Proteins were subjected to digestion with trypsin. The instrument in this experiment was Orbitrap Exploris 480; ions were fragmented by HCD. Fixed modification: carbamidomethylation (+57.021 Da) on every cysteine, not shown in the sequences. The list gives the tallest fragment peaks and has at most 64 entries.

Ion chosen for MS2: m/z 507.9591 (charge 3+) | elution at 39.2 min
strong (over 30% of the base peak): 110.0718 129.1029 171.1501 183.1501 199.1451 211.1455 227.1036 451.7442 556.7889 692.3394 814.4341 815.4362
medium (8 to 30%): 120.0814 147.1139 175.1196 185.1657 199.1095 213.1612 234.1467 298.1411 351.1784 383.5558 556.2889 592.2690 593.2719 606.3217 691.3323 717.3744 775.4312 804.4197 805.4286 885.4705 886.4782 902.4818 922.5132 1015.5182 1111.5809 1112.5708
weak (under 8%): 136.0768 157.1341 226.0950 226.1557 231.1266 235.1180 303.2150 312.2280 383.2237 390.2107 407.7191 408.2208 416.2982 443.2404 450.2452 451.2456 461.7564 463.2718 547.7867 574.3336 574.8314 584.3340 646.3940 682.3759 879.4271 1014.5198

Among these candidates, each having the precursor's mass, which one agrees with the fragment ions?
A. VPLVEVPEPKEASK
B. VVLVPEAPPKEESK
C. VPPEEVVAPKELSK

Answer B: VVLVPEAPPKEESK.

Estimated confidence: 99%
Ion assignments: y_1 (147.1139); y_2 (234.1467); y_6 (717.3744); y_7 (814.4341); y_7++ (407.7191); y_8 (885.4705); y_8++ (443.2404); y_9 (1014.5198); y_10 (1111.5809); y_10++ (556.2889); b_2 (199.1451); b_3 (312.2280); y_1-H2O (129.1029); a_2 (171.1501); int. PEA (298.1411)